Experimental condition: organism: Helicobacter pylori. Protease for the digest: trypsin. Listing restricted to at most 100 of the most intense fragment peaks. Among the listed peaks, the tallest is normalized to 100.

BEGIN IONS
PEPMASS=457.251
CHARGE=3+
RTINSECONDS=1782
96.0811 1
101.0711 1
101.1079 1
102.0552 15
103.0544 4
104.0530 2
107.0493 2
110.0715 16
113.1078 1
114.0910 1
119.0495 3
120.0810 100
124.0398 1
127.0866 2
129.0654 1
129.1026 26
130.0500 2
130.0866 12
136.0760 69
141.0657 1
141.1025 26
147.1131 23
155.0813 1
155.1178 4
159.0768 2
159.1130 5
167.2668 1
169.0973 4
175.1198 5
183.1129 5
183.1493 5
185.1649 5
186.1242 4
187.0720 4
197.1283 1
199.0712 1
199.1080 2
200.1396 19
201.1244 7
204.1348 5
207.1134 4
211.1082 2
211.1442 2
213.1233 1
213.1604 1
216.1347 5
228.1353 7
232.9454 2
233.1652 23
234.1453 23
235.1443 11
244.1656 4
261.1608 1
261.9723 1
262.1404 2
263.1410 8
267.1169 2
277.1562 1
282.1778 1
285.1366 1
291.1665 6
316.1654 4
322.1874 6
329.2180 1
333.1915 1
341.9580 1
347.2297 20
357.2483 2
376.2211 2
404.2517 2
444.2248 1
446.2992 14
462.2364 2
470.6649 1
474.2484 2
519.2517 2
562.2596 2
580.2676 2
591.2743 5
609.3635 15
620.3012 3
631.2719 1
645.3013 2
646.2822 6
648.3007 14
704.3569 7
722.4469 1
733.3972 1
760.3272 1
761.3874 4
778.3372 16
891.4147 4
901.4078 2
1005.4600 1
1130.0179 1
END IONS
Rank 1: [+57.0215]-KFEGEIYVLSK (75%); or K[+57.0215]FEGEIYVLSK (15%)
Neutral mass: 1368.731 Da
Explained peaks, assuming the first: {"147.1131": "y1", "234.1453": "y2", "347.2297": "y3", "446.2992": "y4", "609.3635": "y5", "722.4469": "y6", "186.1242": "b1", "333.1915": "b2", "462.2364": "b3", "648.3007": "b5", "761.3874": "b6", "129.1026": "y1-H2O", "130.0866": "y1-NH3", "216.1347": "y2-H2O", "329.2180": "y3-H2O", "316.1654": "b2-NH3", "444.2248": "b3-H2O", "631.2719": "b5-NH3", "620.3012": "a5", "159.0768": "int. EG-CO", "183.1129": "int. LS-H2O", "185.1649": "int. VL-CO", "187.0720": "int. EG", "201.1244": "int. LS", "213.1604": "int. VL", "235.1443": "int. YV-CO", "263.1410": "int. YV", "277.1562": "int. IY", "376.2211": "int. IYV", "101.1079": "imm K", "102.0552": "imm E", "120.0810": "imm F", "136.0760": "imm Y"}